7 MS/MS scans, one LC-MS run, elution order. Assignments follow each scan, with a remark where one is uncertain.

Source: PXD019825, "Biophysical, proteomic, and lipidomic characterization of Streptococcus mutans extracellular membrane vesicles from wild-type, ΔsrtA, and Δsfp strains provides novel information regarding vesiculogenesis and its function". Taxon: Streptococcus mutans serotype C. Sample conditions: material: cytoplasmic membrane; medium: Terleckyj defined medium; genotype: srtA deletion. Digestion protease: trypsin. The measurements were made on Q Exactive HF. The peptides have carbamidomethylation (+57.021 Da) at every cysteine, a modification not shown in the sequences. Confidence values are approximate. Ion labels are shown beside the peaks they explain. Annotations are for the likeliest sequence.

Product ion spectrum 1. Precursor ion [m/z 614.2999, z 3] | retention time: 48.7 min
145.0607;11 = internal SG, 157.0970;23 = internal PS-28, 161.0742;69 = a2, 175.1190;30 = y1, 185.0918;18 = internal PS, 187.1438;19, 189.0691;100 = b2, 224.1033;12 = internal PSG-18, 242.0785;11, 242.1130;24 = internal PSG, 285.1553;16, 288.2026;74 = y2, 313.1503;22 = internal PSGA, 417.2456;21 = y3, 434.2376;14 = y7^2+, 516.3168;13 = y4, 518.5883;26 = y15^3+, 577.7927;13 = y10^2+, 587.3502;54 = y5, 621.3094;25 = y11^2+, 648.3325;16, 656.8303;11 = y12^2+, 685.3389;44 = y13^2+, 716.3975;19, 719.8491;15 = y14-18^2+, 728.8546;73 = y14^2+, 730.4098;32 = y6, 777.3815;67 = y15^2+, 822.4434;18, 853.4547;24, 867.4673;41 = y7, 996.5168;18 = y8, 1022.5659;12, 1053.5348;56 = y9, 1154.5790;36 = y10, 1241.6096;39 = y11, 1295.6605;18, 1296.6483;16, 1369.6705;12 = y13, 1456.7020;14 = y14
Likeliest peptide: GMVPSGASTGEHE[Methyl]AVELR
Match confidence: very likely, 85%
Competing matches: none in contention

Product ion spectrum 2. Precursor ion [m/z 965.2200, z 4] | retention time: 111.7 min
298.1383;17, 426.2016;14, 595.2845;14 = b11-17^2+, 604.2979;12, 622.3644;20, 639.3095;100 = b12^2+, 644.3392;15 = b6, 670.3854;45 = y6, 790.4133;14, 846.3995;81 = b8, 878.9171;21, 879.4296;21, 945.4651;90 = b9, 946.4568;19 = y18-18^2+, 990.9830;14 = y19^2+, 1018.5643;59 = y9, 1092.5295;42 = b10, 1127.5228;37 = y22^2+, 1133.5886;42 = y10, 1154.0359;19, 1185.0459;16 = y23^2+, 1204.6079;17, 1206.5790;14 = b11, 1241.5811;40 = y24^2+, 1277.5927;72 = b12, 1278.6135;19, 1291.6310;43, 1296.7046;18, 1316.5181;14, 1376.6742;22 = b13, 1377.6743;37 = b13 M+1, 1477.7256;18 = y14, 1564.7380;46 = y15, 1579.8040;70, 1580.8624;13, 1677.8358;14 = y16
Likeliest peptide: ATRSEVSDVFNAVIDGTDATMLSGESAN[Deamidated]GKYPVEAVR
Match confidence: very likely, 90%
Competing matches: none in contention

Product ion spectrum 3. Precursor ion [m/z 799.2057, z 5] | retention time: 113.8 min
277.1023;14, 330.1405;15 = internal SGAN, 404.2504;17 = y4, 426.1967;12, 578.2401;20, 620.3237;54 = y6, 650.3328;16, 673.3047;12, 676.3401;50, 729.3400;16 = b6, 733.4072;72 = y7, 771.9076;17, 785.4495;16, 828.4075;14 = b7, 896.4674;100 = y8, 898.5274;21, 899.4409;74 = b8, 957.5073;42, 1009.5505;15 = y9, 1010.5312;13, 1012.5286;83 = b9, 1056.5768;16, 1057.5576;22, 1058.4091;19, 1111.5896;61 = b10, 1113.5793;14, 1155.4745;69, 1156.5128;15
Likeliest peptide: KDIENEVAIVISGANISGIGKDDGVDSN[Deamidated]GNLYITDGSLK
Match confidence: toss-up, 50%
Competing matches: KDIENEVAIVISGAN[Deamidated]ISGIGKDDGVDSNGNLYITDGSLK - long shot, 15%; KDIENEVAIVISGANISGIGKDDGVDSNGN[Deamidated]LYITDGSLK - long shot, 15%; KDIENEVAIVISGANISGIGKDDGVDSNGNLYITDGSLK isolated at M+1 - long shot, 10%
The 1 Da shift has two readings: isotope or deamidation.

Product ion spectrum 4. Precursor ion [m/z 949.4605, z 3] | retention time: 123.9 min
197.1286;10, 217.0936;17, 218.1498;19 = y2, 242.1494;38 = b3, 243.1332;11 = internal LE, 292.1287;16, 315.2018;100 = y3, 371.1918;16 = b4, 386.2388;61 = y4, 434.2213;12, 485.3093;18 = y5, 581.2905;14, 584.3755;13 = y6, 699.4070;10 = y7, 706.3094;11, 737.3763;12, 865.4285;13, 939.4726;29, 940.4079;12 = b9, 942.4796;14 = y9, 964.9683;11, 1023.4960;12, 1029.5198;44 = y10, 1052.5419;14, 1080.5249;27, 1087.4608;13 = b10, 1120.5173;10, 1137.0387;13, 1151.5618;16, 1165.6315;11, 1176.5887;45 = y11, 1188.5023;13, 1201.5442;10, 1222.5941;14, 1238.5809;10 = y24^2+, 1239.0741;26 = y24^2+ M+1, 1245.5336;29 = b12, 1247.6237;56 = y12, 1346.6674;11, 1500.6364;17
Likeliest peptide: AGLEGFDDIFTGPSAVAFSNEDVVAPAK and a sodium ion in place of a proton (+21.982 Da), position not fixed by the fragments
Match confidence: very likely, 90%
Competing matches: none in contention

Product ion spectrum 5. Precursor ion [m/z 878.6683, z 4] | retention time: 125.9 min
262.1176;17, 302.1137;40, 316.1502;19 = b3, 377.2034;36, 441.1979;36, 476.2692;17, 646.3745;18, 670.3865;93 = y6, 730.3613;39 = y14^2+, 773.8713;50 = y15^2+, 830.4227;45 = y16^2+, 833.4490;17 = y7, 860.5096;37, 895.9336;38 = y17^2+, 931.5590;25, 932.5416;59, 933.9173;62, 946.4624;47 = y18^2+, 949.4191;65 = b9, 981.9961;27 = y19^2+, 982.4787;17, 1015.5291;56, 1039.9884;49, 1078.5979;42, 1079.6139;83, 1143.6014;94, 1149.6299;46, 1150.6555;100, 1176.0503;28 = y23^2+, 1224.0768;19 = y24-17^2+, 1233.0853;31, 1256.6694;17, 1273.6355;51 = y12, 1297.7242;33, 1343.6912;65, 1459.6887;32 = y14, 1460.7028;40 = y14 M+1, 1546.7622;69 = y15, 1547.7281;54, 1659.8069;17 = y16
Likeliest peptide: SEVSDVFNAVIDGTDATMLSGESAN[Ammonia-loss]GKYPVEAVR
Match confidence: long shot, 35%
Competing matches: none in contention

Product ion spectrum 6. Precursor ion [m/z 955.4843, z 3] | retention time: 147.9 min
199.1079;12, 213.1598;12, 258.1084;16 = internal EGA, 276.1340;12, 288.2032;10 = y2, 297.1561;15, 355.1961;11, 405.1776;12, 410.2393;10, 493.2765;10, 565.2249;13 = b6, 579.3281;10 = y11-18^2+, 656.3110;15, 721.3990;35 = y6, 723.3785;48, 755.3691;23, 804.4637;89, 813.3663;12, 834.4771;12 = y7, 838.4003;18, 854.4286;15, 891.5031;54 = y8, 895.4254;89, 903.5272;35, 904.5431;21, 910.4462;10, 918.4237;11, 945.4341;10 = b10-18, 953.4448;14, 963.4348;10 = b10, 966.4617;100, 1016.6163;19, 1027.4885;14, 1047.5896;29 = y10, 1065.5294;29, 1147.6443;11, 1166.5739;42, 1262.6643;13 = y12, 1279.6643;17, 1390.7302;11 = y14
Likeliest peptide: SGDSFAVADLPGLIEGASQGVGLGTQFLR isolated at M+2
Match confidence: very likely, 85%
Competing matches: none in contention

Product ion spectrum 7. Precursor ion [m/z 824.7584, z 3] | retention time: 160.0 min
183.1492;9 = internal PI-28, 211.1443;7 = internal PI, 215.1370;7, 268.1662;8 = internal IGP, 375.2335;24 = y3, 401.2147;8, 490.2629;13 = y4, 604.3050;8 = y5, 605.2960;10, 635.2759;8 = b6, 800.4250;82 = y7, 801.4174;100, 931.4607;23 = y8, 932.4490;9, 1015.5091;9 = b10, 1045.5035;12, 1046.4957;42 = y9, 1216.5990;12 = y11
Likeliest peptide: LGMFDAIGPILQGLN[Deamidated]MPVNDLSR
Match confidence: likely, 75%
Competing matches: LGMFDAIGPILQGLNMPVN[Deamidated]DLSR - long shot, 10%
These differ only in where the modification sits.